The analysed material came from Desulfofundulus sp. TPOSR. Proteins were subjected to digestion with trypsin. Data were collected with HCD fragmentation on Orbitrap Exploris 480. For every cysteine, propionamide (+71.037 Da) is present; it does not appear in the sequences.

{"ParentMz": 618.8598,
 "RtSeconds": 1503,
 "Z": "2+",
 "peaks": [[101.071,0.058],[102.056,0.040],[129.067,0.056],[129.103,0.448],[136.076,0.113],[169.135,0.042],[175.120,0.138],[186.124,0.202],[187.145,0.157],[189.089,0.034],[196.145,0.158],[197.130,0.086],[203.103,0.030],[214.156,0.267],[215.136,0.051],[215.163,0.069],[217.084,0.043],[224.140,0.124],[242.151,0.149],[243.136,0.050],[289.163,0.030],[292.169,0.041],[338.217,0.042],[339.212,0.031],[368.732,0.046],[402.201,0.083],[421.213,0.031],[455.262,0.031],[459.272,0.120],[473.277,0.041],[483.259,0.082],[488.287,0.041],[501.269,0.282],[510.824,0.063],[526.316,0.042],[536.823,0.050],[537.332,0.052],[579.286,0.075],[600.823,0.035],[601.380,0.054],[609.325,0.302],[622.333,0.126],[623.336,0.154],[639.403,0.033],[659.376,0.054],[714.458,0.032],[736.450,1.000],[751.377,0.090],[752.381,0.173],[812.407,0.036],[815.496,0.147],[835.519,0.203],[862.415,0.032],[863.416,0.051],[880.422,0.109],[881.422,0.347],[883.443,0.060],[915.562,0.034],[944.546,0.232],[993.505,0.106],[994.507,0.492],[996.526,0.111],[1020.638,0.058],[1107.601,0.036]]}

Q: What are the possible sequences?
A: SEGKVPLHTLR (confidence 99%)

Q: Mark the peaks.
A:
y6: 736.450
b5: 501.269
y7: 835.519
y1: 175.120
b4: 402.201
b5-18: 483.259
y9^2+: 510.824
y9: 1020.638
y6^2+: 368.732
b2: 217.084
y4: 526.316
a5: 473.277
E immonium: 102.056
a2: 189.089
y5: 639.403

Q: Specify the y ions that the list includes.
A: y1, y4, y5, y6, y7 and y9.

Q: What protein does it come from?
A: Small ribosomal subunit protein uS3 (rpsC, A0A6N7ILR6, Desulfofundulus thermobenzoicus), residues 169 to 179 (other genes whose proteins hold it: 1).